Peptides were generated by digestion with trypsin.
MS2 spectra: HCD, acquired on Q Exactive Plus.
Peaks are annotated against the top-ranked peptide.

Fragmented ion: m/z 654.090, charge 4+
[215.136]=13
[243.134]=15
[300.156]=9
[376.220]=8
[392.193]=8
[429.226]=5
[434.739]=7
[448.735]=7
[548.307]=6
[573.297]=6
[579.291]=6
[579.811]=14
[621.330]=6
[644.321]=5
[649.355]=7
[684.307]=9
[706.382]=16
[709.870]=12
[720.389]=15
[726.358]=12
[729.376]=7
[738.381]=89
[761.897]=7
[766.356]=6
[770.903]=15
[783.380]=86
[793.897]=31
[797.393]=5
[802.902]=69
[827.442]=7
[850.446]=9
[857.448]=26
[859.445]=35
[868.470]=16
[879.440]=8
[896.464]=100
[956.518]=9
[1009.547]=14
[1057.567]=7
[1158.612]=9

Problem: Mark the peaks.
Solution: y3 (376.22); y5 (548.31); y6 (649.36); y7 (720.39); y8 (857.45); y8²⁺ (429.23); y9 (956.52); y10 (1057.57); y11 (1158.61); y11²⁺ (579.81); y13²⁺ (709.87); y14²⁺ (738.38); y15²⁺ (802.90); y16²⁺ (859.45); y16³⁺ (573.30); b5 (579.29); b6 (726.36); b7 (783.38); b7²⁺ (392.19); b8 (896.46); b8²⁺ (448.74); b9 (1009.55); y12-H2O²⁺ (644.32); y14-CH4SO²⁺ (706.38); y14-H2O²⁺ (729.38); y15-CH4SO²⁺ (770.90); y15-H2O²⁺ (793.90); y16-CH4SO²⁺ (827.44); y16-H2O²⁺ (850.45); b7-NH3 (766.36); b8-NH3 (879.44); a8 (868.47); internal IE (243.13); internal IEG (300.16)

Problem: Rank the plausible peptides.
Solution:
1. VIHDNFGIIEGLM[Oxidation]TTVHATTATQK, 99%

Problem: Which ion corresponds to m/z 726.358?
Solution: m/z 726.358: b6, the first 6 residues (VIHDNF), charge 1+.

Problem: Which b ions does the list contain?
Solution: b5, b6, b7, b8 and b9.

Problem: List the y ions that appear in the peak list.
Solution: y3, y5, y6, y7, y8, y9, y10, y11, y13, y14, y15 and y16.